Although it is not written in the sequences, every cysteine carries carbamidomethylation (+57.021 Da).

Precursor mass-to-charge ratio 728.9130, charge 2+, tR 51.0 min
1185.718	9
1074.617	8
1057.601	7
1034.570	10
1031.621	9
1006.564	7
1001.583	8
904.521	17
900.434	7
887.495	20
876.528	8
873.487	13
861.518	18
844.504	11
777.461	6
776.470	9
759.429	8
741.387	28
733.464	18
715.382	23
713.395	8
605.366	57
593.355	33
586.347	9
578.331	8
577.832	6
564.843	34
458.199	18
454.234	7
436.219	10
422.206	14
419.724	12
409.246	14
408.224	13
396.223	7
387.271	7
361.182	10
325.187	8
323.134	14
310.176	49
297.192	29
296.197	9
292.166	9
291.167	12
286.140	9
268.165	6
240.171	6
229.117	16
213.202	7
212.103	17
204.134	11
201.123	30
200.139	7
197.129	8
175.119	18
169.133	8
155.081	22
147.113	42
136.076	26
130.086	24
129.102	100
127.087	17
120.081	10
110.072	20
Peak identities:
| m/z | ion |
|---|---|
| 147.11 | y1 +K |
| 310.18 | y2 +Y |
| 409.25 | y3 +V |
| 605.37 | y5 +PV |
| 776.47 | y6 +K(carb) |
| 904.52 | y7 +Q |
| 1074.62 | y9 +GI |
| 586.35 | y10^2+ +P |
| 229.12 | b2 +VE |
| 286.14 | b3 +G |
| 129.10 | y1-18 |
| 130.09 | y1-17 |
| 292.17 | y2-18 |
| 759.43 | y6-17 |
| 887.50 | y7-17 |
| 1057.60 | y9-17 |
| 577.83 | y10-17^2+ |
| 422.21 | b5-18 |
| 201.12 | a2 |
| 212.10 | internal GPG |
| 268.17 | internal PGI |
| 296.20 | internal PVV |
| 325.19 | internal GPGI |
| 396.22 | internal PGIQ |
| 136.08 | imm. Y |
| 578.33 | y10-17^2+ 13C |
Best hit: VEGPGIQK(carb)PVVYK (65%) / (carb)-VEGPGIQKPVVYK (20%)
These differ only in where the modification sits.
From protein: Transglutaminase-like domain-containing protein (DPMN_169876, A0A9D4DXB5); Location: 712-724; Taxon: Dreissena polymorpha; Neutral mass: 1455.811 Da

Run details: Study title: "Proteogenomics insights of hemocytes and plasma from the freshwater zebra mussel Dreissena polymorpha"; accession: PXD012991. Taxonomy: Dreissena polymorpha. The peptides result from digestion with trypsin. Analysis was carried out on Q Exactive.